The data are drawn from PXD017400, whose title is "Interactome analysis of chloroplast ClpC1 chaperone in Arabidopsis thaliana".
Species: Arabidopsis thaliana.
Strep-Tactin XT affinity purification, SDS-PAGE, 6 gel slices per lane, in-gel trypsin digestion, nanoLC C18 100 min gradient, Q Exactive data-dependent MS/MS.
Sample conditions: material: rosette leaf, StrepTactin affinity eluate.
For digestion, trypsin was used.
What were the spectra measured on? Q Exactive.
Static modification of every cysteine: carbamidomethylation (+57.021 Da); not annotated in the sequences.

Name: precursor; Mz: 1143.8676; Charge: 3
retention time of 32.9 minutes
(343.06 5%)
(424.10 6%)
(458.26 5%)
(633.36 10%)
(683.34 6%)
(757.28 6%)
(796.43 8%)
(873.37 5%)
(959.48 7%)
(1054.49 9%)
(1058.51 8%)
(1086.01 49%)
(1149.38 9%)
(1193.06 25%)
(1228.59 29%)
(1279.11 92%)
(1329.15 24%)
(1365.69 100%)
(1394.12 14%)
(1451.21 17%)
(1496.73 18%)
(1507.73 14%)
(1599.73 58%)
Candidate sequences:
1) MVGENNEVTAN[+0.9840]VGGGSSSNKMPTLEEYGTNLTK | 80%
Ions assigned: y4-17 458.26 | y6 633.36 | y12^2+ 683.34 | b7-17 757.28 | y7 796.43 | b8 873.37 | y9 1054.49 | y21^2+ 1086.01 | y23^2+ 1193.06 | y24^2+ 1228.59 | y25^2+ 1279.11 | y12 1365.69 | y13 1496.73